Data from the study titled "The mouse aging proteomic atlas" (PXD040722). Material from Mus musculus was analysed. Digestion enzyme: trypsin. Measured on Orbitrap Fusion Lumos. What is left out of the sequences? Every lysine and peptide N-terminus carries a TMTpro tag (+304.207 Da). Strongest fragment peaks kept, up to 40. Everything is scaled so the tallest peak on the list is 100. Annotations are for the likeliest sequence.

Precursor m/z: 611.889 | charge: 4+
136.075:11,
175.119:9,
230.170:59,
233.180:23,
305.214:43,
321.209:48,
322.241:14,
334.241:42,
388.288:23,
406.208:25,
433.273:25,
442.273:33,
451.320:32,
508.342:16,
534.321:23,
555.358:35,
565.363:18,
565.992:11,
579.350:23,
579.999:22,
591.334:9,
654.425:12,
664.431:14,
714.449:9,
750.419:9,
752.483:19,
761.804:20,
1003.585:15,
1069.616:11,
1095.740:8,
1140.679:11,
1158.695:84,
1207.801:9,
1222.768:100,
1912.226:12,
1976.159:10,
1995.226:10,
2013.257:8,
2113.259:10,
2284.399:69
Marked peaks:
y1 451.320
y2 565.363
y3 664.431
b1 433.273
b2 534.321
y10-NH3 1995.226
p++ 1222.768
intact tag 305.214
Plausible peptides:
* QTPKEGVKVNK (90%)
Modified residues: only the fixed ones | Formula: C85[13C]28H194N20[15N]8O29 | Calculated mass: 2443.5269 Da | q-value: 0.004 | Source protein: Succinate--CoA ligase [GDP-forming] subunit beta, mitochondrial (Suclg2, Q9Z2I8) | Position in protein: 130-140